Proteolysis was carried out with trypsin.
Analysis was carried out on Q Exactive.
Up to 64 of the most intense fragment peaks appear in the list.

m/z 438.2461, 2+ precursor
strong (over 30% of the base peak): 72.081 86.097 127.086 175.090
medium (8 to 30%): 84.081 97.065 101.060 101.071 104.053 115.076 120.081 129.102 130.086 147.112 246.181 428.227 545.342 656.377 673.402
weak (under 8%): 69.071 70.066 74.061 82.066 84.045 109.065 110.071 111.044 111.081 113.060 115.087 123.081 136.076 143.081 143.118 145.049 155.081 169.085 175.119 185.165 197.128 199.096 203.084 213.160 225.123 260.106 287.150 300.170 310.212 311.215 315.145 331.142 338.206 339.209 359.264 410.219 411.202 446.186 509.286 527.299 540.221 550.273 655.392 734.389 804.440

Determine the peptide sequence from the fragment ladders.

Precursor: m/z 438.2461; charge: 2+; neutral mass: 874.478 Da.

y series, C-terminal end first, starting from the mass of water plus a proton (19.018):
y1 147.112: +128.094 = K
y2 246.181: +99.069 = V
y3 359.264: +113.083 = L/I
y4 545.342: +186.078 = W
y5 673.402: +128.060 = Q
y6 804.440: +131.038 = M
From: last y ion; to: whole peptide (MH+); difference: 71.04 = A

The b series is read from the N-terminus and starts from a proton (1.007):
b2 203.084: +202.077 = possibly A + M, or D + S, or T + T
b3 331.142: +128.058 = Q

AMQWLVK, calculated mass 874.473 Da, is the peptide that was matched. The masses do not tell L from I, so that choice is not read from the ladders.

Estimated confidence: secure
What each peak is: immonium V (72.081); immonium Q-NH3 (84.045); immonium K-NH3 (84.081); immonium L/I (86.097); immonium Q (101.071); immonium M (104.053); y1-H2O (129.102); y1-NH3 (130.086); y1 (147.112); a2 (175.090); internal LV-CO (185.165); b2 (203.084); internal LV (213.160); y2 (246.181); internal MQ (260.106); internal QW-CO (287.150); internal WL (300.170); internal QW (315.145); b3 (331.142); y3 (359.264); internal QWL (428.227); internal MQW (446.186); internal QWLV (527.299); y4 (545.342); y5-NH3 (656.377); y5 (673.402); y6 (804.440)